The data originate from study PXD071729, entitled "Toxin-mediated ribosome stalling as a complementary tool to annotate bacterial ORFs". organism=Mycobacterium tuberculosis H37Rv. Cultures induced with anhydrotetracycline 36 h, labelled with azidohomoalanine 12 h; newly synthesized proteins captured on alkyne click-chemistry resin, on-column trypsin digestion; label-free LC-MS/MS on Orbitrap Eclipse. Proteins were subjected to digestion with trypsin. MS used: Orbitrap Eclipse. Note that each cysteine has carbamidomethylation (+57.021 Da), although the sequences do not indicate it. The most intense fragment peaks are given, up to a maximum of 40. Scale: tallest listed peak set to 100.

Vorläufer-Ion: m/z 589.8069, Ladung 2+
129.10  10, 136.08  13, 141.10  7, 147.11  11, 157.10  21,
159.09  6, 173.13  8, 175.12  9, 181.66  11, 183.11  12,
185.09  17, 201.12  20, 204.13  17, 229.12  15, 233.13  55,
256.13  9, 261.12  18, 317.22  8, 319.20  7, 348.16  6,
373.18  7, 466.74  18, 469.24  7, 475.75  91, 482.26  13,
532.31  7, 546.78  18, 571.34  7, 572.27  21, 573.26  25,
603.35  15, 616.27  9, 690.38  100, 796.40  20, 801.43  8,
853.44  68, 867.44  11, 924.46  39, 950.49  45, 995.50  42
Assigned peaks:
- 147.11: y1
- 204.13: y2
- 317.22: y3
- 532.31: y5
- 603.35: y6
- 690.38: y7
- 853.44: y8
- 950.49: y9
- 475.75: y9^2
- 229.12: b2
- 129.10: y1-18
- 466.74: y9-18^2
- 201.12: a2
- 233.13: internal PY-28
- 261.12: internal PY
- 348.16: internal PYS
- 136.08: imm Y
Possible peptides: {"IDPYSANTLGK": "99%"}
Molecular formula: C52H83N13O18 | Explained intensity: 61% | Bonds covered: 8 of 10 | Precursor neutral mass: 1177.599 Da | Residues whose order the peaks leave open: I1-D2, N7-T8